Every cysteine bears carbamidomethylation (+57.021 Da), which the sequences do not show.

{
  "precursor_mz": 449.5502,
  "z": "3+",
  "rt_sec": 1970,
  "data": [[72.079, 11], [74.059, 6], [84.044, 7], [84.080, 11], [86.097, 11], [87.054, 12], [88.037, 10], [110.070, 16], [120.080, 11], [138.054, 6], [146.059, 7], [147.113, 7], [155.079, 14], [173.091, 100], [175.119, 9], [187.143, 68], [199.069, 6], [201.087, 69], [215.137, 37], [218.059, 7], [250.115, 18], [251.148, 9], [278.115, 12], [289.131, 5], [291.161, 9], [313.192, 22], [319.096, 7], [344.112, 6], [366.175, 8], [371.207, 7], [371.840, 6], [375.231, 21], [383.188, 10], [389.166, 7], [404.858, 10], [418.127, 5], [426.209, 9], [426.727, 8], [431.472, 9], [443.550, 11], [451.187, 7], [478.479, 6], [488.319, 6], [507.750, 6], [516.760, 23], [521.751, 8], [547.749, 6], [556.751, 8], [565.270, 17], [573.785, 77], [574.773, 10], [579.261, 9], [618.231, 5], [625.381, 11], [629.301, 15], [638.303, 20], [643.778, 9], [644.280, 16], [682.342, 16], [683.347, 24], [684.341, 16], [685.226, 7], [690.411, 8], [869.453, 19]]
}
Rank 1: AENYEDHLTVR, probability 99%
Calculated monoisotopic mass: 1345.6262 Da | Error: +1.9 ppm | Observed mass: 1345.629 Da | Residues whose order the peaks leave open: E5-D6, T9-V10
Assigned peaks: 173.091 -> a2 | 573.785 -> y9^2 | 201.087 -> b2 | 516.760 -> y8^2 | 313.192 -> y5^2 | 375.231 -> y3 | 638.303 -> y10^2 | 869.453 -> y7 | 565.270 -> y9-17^2 | 110.070 -> imm. H | 629.301 -> y10-18^2 | 278.115 -> NY internal | 87.054 -> imm. N | 625.381 -> y5 | 86.097 -> imm. L/I | 443.550 -> parent-18^3 | 72.079 -> imm. V | 175.119 -> y1 | 366.175 -> DHL internal | 84.044 -> imm. E-18 | 488.319 -> y4 | 74.059 -> imm. T | 507.750 -> y8-18^2

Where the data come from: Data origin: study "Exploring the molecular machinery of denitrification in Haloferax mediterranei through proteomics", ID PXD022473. Organism(s): Haloferax mediterranei ATCC 33500. The sample: strain: R-4 (ATCC 33500); material: membrane fraction (detergent micelles); genotype: wild type; treatment: anaerobic with 50 mM nitrate (denitrifying); time: 6 days anaerobic incubation; medium: 20% salt water with 0.5% yeast extract; extract: Triton X-100 solubilised membrane proteins; method: reversed-phase peptide LC, positive ESI QTOF, Auto MS/MS. Digestion: trypsin. Frag. method: CID.